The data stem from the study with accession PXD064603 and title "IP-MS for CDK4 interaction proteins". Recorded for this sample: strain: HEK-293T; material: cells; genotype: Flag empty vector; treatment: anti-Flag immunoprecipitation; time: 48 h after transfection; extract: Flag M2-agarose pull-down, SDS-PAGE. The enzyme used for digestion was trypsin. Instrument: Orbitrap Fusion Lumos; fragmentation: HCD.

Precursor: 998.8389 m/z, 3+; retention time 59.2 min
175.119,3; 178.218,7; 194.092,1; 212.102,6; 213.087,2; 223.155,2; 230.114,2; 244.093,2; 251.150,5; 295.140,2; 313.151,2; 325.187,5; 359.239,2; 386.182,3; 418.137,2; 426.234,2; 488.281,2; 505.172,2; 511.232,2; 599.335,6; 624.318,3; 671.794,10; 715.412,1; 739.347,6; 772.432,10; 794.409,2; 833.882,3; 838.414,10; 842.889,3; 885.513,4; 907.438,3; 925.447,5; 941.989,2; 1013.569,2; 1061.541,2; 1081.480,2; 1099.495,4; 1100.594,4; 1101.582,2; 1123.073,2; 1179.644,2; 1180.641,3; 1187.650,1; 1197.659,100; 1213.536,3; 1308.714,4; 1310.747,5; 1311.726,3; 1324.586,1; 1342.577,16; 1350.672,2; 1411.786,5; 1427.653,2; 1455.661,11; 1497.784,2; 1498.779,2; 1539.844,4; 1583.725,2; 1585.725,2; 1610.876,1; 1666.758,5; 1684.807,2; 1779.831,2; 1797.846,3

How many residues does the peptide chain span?
26 amino acid residues.

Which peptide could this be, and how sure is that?
HLMELDVSC[Propionamide]NEIQTIPSQIGNLEALR
Confidence: 0.90

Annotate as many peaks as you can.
{"175.12": "y(1)", "212.10": "internal QT-H2O", "223.16": "a(2)", "230.11": "internal QT", "244.09": "internal NE", "251.15": "b(2)", "295.14": "internal PSQ-H2O", "313.15": "internal PSQ", "359.24": "y(3)", "418.14": "internal C[Propionamide]NE", "426.23": "internal IPSQ", "488.28": "y(4)", "505.17": "internal SC[Propionamide]NE", "511.23": "b(4)", "599.34": "y(11)++", "624.32": "b(5)", "671.79": "b(11)++", "715.41": "y(6)", "739.35": "b(6)", "772.43": "y(7)", "833.88": "b(14)-H2O++", "838.41": "b(7)", "842.89": "b(14)++", "885.51": "y(8)", "907.44": "b(8)-H2O", "925.45": "b(8)", "1013.57": "y(9)", "1081.48": "b(9)-H2O", "1099.50": "b(9)", "1100.59": "y(10)", "1179.64": "y(11)-H2O", "1180.64": "y(11)-NH3", "1197.66": "y(11)", "1213.54": "b(10)", "1310.75": "y(12)", "1324.59": "b(11)-H2O", "1342.58": "b(11)", "1411.79": "y(13)", "1455.66": "b(12)", "1539.84": "y(14)", "1583.73": "b(13)", "1666.76": "b(14)-H2O", "1779.83": "b(15)-H2O", "1797.85": "b(15)"}

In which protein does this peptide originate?
DISP complex protein LRCH3 (LRCH3, Q96II8), residues 174 to 199.